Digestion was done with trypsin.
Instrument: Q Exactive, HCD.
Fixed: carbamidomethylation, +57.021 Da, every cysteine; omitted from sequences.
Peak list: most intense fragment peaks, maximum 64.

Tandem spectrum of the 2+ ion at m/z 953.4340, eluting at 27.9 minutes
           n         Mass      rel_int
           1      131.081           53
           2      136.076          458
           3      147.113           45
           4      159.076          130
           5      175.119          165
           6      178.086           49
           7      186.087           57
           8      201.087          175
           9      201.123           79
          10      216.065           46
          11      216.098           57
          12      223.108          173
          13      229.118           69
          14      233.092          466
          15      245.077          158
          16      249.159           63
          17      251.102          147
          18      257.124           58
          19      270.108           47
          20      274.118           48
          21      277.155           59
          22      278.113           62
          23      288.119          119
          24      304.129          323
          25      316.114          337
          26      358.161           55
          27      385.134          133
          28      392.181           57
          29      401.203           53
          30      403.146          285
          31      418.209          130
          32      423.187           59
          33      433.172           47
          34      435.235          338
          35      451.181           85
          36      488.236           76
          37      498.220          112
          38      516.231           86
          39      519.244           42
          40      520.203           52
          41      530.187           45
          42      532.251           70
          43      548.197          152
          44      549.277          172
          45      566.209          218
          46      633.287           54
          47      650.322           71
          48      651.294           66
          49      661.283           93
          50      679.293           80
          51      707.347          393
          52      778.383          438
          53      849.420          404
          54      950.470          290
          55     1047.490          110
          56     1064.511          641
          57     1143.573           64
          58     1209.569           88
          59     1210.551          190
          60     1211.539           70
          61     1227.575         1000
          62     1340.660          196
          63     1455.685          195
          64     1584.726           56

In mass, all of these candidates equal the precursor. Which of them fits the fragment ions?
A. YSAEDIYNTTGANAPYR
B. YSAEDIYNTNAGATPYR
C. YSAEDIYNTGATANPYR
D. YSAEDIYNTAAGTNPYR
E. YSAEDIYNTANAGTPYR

Select D (YSAEDIYNTAAGTNPYR).

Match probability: 99%
Labelled peaks: 175.119 y1, 435.235 y3, 549.277 y4, 650.322 y5, 707.347 y6, 778.383 y7, 849.420 y8, 950.470 y9, 1064.511 y10, 1227.575 y11, 1340.660 y12, 1455.685 y13, 1584.726 y14, 251.102 b2, 451.181 b4, 566.209 b5, 679.293 b6, 418.209 y3-17, 532.251 y4-17, 1047.490 y10-17, 1209.569 y11-18, 1210.551 y11-17, 233.092 b2-18, 304.129 b3-18, 433.172 b4-18, 548.197 b5-18, 661.283 b6-18, 223.108 a2, 423.187 a4, 651.294 a6, 131.081 int. SA-28, 159.076 int. SA, 201.087 int. AE, 201.123 int. DI-28, 216.098 int. NT, 229.118 int. DI, 245.077 int. ED, 249.159 int. IY-28, 270.108 int. SAE-18, 277.155 int. IY, 278.113 int. YN, 288.119 int. SAE, 316.114 int. AED, 358.161 int. EDI, 392.181 int. DIY, 403.146 int. SAED, 136.076 imm Y